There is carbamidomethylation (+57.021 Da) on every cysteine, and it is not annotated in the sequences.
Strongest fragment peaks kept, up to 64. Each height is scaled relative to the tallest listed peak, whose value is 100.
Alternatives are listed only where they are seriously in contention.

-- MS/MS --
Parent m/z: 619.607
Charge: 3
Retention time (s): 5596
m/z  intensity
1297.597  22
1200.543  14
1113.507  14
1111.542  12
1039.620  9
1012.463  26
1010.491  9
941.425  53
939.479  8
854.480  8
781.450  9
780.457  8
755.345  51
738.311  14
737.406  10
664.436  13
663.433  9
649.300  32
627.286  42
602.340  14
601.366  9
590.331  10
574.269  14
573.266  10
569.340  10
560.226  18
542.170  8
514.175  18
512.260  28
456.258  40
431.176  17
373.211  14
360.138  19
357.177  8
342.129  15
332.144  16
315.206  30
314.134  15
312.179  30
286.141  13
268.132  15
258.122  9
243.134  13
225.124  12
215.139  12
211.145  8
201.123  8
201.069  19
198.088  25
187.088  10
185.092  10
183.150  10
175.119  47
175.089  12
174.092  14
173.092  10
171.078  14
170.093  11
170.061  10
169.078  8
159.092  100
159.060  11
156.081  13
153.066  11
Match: (+26)-M(ox)WAEPSTAWQDAEHR
How sure: moderate, 70%
Runners-up: (+26)-MW(ox)AEPSTAWQDAEHR (very weak, 15%)
Precursor neutral mass: 1855.799 Da
Fragment annotation (first sequence):
* 159.092 = W immonium
* 173.092 = internal TA
* 175.119 = y1
* 185.092 = internal PS
* 258.122 = internal WA
* 268.132 = internal PST-H2O
* 286.141 = internal PST
* 312.179 = y2
* 314.134 = internal EPS
* 332.144 = a2
* 342.129 = b2-H2O
* 357.177 = internal PSTA
* 360.138 = b2
* 431.176 = b3
* 512.260 = y4
* 627.286 = y5
* 649.300 = y11++
* 755.345 = y6
* 941.425 = y7
* 1012.463 = y8
* 1113.507 = y9
* 1200.543 = y10
* 1297.597 = y11

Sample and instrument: Sample origin: Bombyx mori. Experimental condition: material: whole animal; time: pupa, day 3 post-pupation; stage: pupa. Digestion: trypsin. Spectra were acquired by HCD fragmentation; the instrument was Orbitrap Exploris 480.